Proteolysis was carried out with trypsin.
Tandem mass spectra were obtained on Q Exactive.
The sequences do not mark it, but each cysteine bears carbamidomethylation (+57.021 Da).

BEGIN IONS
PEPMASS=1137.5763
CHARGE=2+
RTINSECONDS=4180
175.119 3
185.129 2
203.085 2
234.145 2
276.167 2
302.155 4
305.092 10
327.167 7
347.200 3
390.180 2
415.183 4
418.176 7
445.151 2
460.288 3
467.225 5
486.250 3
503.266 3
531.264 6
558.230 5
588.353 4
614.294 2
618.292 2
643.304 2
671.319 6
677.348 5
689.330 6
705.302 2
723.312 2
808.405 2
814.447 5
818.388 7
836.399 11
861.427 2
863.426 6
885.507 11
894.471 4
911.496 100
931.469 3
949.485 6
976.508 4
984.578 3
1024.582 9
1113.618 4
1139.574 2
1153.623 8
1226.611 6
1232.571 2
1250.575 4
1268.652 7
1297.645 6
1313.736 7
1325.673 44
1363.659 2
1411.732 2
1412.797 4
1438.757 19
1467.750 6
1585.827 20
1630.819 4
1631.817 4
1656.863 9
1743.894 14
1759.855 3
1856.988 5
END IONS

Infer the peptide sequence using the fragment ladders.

Neutral precursor mass: 2273.138 Da, from m/z 1137.5763 at charge 2+.

The y-ion series, read from the C-terminus, with a start of 19.018 (water plus a proton):
y1 175.119: +156.101 = R
y2 276.167: +101.048 = T
y4 460.288: +184.121 = perhaps A + L/I (order unknown)
y5 588.353: +128.065 = Q
y7 814.447: +226.094 = perhaps E + P (order unknown)
y8 911.496: +97.049 = P
y9 1024.582: +113.086 = L/I
y10 1153.623: +129.041 = E
y11 1268.652: +115.029 = D
y12 1325.673: +57.021 = G
y13 1438.757: +113.084 = L/I
y14 1585.827: +147.070 = F
y15 1656.863: +71.036 = A
y16 1743.894: +87.031 = S
y17 1856.988: +113.094 = L/I
From the final y ion to the full peptide (MH+): 417.16 = a gap of unknown composition

Beginning at a proton (1.007), read the b ions from the N-terminus:
b? 305.092: +304.085 = a gap of unknown composition
b? 418.176: +113.084 = L/I
b? 531.264: +113.088 = L/I
b? 618.292: +87.028 = S
b? 689.330: +71.038 = A
b? 836.399: +147.069 = F
b? 949.485: +113.086 = L/I
b? 1250.575: +301.090 = perhaps D + W (order unknown)
b? 1363.659: +113.084 = L/I

Combined: (304.085 Da)LLSAFLGDELP(226.094 Da)Q(184.121 Da)TR. These steps give only the mass of each gap. Read L as L or I.

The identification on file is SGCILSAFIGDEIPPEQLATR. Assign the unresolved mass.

304.085: SGC(cam), 304.084 by calculation
226.094: PE, 226.095 by calculation
184.121: LA, 184.121 by calculation
Whole peptide: calculated 2273.136 Da, measured 2273.138.

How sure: confident, 99%
Ions assigned:
- y8, 911.496
- y12, 1325.673
- y14, 1585.827
- y13, 1438.757
- y16, 1743.894
- b8, 836.399
- b3, 305.092
- y15, 1656.863
- y9, 1024.582
- y10, 1153.623
- b4, 418.176
- b8-H2O, 818.388
- y11, 1268.652
- b7-H2O, 671.319
- b9, 949.485
- b5, 531.264
- b7, 689.330
- y7, 814.447
- y17, 1856.988
- b12, 1250.575
- y5, 588.353
- int. IGDE, 415.183
- y8-NH3, 894.471
- a5, 503.266
- b9-H2O, 931.469
- y4, 460.288
- y1, 175.119
- b6, 618.292
- a8, 808.405
- y2, 276.167
- b13, 1363.659
- b12-H2O, 1232.571
- a4, 390.180
- int. LA, 185.129